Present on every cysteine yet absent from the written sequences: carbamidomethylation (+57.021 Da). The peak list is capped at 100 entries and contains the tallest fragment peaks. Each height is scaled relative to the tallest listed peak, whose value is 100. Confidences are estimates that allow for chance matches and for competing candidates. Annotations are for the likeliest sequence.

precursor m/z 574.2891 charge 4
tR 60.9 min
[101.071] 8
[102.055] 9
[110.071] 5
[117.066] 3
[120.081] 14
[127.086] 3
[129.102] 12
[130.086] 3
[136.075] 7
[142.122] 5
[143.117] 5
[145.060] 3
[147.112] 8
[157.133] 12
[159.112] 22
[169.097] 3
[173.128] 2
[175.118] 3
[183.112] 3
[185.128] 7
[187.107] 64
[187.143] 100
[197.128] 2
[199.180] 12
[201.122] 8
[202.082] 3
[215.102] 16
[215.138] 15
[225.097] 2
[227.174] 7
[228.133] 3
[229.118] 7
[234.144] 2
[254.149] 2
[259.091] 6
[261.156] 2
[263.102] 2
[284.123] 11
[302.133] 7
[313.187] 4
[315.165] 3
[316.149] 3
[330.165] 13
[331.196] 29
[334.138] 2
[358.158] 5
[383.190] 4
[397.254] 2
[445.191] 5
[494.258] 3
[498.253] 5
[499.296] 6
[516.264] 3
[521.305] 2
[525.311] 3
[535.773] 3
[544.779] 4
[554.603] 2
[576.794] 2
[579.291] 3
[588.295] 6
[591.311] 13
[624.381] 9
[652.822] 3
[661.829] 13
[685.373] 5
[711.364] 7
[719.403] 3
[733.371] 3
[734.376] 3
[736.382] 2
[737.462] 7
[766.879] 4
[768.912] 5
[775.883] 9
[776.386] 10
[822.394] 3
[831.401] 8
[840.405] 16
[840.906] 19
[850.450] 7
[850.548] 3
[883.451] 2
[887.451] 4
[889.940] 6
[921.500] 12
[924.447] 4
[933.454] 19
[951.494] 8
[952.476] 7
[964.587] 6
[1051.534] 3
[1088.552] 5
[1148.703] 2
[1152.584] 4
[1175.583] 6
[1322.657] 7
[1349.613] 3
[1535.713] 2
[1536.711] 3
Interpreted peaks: 147.112 (y1) | 234.144 (y2) | 331.196 (y3) | 494.258 (y4) | 591.311 (y5) | 719.403 (y6) | 850.450 (y7) | 951.494 (y8) | 1088.552 (y9) | 544.779 (y9++) | 1175.583 (y10) | 588.295 (y10++) | 1322.657 (y11) | 661.829 (y11++) | 711.364 (y12++) | 775.883 (y13++) | 840.405 (y14++) | 889.940 (y15++) | 933.454 (y16++) | 215.138 (b2) | 330.165 (b3) | 516.264 (b5) | 129.102 (y1-H2O) | 130.086 (y1-NH3) | 313.187 (y3-H2O) | 535.773 (y9-H2O++) | 579.291 (y10-H2O++) | 652.822 (y11-H2O++) | 766.879 (y13-H2O++) | 831.401 (y14-H2O++) | 924.447 (y16-H2O++) | 197.128 (b2-H2O) | 498.253 (b5-H2O) | 187.143 (a2) | 159.112 (int. VS-CO) | 169.097 (int. VS-H2O) | 187.107 (int. VS) | 201.122 (int. ID-CO) | 215.102 (int. DV) | 225.097 (int. SH) | 229.118 (int. ID) | 259.091 (int. EE) | 284.123 (int. DVS-H2O) | 302.133 (int. DVS) | 316.149 (int. SVE) | 358.158 (int. VEE) | 445.191 (int. SVEE) | 102.055 (E immonium) | 110.071 (H immonium) | 120.081 (F immonium) | 136.075 (Y immonium) | 776.386 (y13++ isotope) | 840.906 (y14++ isotope)
Suggested sequence: TIDVSVEEVFSHTMKPYPSK 99%
PTMs: none; Precursor mass error: -1.2 ppm; Share of listed intensity explained: 74%; Backbone bonds with an ion: 18 of 19; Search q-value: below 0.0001

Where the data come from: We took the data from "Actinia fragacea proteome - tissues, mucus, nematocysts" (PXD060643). Species: Actinia fragacea. Conditions of this sample: material: nematocysts; extract: SDT buffer protein extract, trypsin digest. Proteins were subjected to digestion with trypsin. Instrument: Q Exactive HF.